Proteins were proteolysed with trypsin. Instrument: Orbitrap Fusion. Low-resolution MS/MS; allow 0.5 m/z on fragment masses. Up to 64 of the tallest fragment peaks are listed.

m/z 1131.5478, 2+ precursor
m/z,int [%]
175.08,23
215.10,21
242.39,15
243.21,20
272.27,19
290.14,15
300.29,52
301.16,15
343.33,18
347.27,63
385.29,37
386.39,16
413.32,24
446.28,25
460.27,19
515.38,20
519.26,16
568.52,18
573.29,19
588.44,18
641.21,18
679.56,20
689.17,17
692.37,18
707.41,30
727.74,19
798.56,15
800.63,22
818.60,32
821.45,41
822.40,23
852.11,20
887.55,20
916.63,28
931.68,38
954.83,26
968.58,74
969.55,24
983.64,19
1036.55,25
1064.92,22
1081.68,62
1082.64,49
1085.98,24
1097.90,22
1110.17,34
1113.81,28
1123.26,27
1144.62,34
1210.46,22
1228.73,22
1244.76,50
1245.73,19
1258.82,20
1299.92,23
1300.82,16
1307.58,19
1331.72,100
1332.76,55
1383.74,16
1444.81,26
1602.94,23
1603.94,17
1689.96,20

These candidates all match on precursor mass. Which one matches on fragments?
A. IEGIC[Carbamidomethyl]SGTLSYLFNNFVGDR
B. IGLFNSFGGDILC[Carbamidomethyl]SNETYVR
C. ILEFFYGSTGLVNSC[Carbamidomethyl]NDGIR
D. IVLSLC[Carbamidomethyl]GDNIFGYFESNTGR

Option A, IEGIC[Carbamidomethyl]SGTLSYLFNNFVGDR. Count the b and y ions that match: 19 for A, 2 for B, 4 for C and 4 for D.

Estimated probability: 0.99
Identified fragments: 1331.72 y11, 968.58 y8, 347.27 y3, 1081.68 y9, 1332.76 y11 13C, 300.29 b3, 1244.76 y10, 1082.64 y9 13C, 821.45 y7, 931.68 b9, 385.29 a4, 818.60 b8, 707.41 y6, 916.63 y16-H2O++, 1444.81 y12, 446.28 y4, 969.55 y8 13C, 413.32 b4, 175.08 y1, 1602.94 y14, 822.40 y7 13C, 215.10 a2, 1689.96 y15, 243.21 b2, 1245.73 y10 13C, 272.27 a3 or y2-H2O, 573.29 b5, 1603.94 y14 13C, 290.14 y2